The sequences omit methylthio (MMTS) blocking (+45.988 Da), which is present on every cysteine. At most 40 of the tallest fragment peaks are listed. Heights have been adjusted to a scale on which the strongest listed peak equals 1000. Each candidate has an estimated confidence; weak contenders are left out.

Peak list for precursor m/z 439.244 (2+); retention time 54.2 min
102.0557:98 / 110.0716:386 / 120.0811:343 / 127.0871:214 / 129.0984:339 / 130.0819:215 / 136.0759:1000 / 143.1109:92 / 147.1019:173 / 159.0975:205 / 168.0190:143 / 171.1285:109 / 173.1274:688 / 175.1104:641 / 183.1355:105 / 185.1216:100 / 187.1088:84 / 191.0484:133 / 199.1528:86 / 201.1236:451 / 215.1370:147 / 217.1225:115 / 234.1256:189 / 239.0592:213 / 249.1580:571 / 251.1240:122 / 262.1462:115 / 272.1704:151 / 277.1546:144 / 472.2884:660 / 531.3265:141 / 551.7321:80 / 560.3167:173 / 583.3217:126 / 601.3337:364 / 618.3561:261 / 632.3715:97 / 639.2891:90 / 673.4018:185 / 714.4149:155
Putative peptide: YLEPLSR
Certainty: 99%
Molecular formula: C40H64N10O12
Monoisotopic mass: 876.4705 Da
Cleavages seen: 3 of 6
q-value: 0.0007
Source protein: Glutathione S-transferase kappa (GSTK1, F1N9G6)
Residues: 111-117
Neutral mass: 876.473 Da
Order not shown by the fragments: P4-R7
Peak annotations: 472.2884 is y4; 601.3337 is y5; 714.4149 is y6; 277.1546 is b2; 583.3217 is y5-H2O; 249.1580 is a2; 102.0557 is imm E; 136.0759 is imm Y

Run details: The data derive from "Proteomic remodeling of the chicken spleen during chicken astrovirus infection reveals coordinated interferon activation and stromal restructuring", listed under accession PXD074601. Derived from Gallus gallus. Cleaved with trypsin. Recorded on Q Exactive.